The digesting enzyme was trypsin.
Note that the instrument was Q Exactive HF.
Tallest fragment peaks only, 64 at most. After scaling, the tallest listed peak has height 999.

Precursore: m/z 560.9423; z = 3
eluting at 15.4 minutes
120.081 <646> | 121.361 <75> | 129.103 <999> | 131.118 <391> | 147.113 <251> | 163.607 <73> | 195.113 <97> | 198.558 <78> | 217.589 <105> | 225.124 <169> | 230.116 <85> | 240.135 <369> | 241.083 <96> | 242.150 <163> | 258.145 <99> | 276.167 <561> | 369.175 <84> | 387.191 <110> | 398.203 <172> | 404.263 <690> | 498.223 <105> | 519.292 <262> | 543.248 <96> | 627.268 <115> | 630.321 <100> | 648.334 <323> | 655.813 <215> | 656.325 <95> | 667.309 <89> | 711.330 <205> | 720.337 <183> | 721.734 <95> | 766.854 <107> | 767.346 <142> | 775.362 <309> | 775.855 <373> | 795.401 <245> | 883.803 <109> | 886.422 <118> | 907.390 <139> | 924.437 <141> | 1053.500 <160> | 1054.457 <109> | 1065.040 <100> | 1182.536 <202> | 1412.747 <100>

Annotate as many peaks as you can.
147.113 = y1, 404.263 = y3, 519.292 = y4, 648.334 = y5, 795.401 = y6, 398.203 = y6^2, 924.437 = y7, 1053.500 = y8, 1182.536 = y9, 655.813 = y10^2, 720.337 = y11^2, 242.150 = b2, 886.422 = b7, 129.103 = y1-H2O, 630.321 = y5-H2O, 711.330 = y11-H2O^2, 775.362 = y12-H2O^2, 775.855 = y12-NH3^2, 225.124 = b2-NH3, 240.135 = internal EK-H2O, 258.145 = internal EK, 369.175 = internal EKE-H2O, 387.191 = internal EKE, 120.081 = immonium F

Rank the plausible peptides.
IQEKEEEFEN(deam)TRK, confident

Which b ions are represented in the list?
b2 and b7.

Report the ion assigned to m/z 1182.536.
The peak at m/z 1182.536 is assigned to y9, which represents the last 9 residues (EEEFENTRK), charge 1+.

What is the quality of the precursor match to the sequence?
By calculation the m/z is 560.9407, which means an error of +2.9 ppm.

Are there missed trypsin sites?
The sequence shows 2: after K4 and R12.